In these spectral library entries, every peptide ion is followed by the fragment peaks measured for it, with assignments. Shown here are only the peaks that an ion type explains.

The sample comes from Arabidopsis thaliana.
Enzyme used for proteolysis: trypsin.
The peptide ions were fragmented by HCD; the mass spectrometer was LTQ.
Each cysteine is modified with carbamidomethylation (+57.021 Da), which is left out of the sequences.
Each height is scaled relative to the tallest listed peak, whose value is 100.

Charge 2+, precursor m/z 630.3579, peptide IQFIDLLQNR
120.08: 57 "imm(F)"
158.09: 12 "y1-NH3"
175.12: 41 "y1"
225.12: 27 "b2-NH3"
242.15: 96 "b2"
389.22: 25 "b3"
417.22: 13 "y3"
530.31: 17 "y4"
564.81: 11 "y9-H2O++"
643.39: 38 "y5"
758.42: 46 "y6"
871.50: 37 "y7"
1018.57: 100 "y8"
Certainty: 99%

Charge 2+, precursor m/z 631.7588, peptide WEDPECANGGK
129.10: 35 "y1-H2O"
147.11: 31 "y1"
159.09: 88 "imm(W)"
288.13: 24 "a2"
316.13: 24 "b2"
375.20: 16 "y4"
416.68: 19 "y8++"
446.23: 14 "y5"
606.27: 25 "y6"
832.36: 100 "y8"
947.39: 50 "y9"
1076.43: 15 "y10"
Certainty: 99%